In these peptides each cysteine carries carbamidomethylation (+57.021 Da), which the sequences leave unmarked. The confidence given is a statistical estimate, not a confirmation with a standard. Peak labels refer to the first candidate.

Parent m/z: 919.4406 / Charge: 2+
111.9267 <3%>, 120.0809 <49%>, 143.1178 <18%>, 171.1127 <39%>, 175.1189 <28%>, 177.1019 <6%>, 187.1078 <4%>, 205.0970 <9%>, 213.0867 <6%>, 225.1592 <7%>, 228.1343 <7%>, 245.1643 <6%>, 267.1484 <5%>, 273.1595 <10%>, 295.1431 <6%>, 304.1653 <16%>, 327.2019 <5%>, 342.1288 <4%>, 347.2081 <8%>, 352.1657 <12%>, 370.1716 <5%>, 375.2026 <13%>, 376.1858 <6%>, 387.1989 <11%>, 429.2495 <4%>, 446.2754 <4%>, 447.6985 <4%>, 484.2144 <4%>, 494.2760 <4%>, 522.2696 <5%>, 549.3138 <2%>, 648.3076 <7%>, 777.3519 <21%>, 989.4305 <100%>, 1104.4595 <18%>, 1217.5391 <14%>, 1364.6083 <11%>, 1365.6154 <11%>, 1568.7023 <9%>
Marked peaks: 175.12 (y1 +R), 387.20 (y3 +PD), 648.31 (y5 +FN), 777.35 (y6 +E), 989.43 (y8 +PD), 1104.46 (y9 +D), 1217.54 (y10 +L), 1364.61 (y11 +F), 1568.70 (y13 +GF), 171.11 (b2 +VA), 327.20 (b4 +VG), 370.17 (y3-NH3), 484.21 (y4-NH3), 143.12 (a2), 177.10 (internal GF-CO), 205.10 (internal GF), 213.09 (internal DP), 228.13 (internal AVG), 267.15 (internal FF-CO), 295.14 (internal FF), 304.17 (internal VGF), 342.13 (internal PDE), 352.17 (internal GFF), 375.20 (internal AVGF), 376.19 (internal FLD), 120.08 (imm. F), 1365.62 (y11 M+1)
Candidate peptides:
  VAVGFFLDPDEFNPDR - 0.99
Modified residues: none | Formula: C85H120N20O26 | Theoretical neutral mass: 1836.8683 Da | Precursor error: -0.9 ppm | Matched intensity: 88% | Bond coverage: 11 of 15 | Stretches of unproven order: V1-A2, P9-D10, F12-N13, P14-D15

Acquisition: Sample species: Synechococcus elongatus PCC 7942 = FACHB-805. The study examines how thylakoid membranes and photosynthetic complexes are formed in the cyanobacterium Synechococcus elongatus PCC 7942. Thylakoid biogenesis was modulated by light: cultures were grown 14 days under growth light or high light, then the high-light culture was moved to low light for 5 days. Thylakoid membrane proteomes were compared across these stages by label-free quantification. Sample details: strain: PCC 7942; material: isolated thylakoid membranes; genotype: wild type; medium: BG11; treatment: growth light (40 µmol photons m-2 s-1); time: 14 days. The enzyme used for digestion was trypsin. The instrument used was Q Exactive.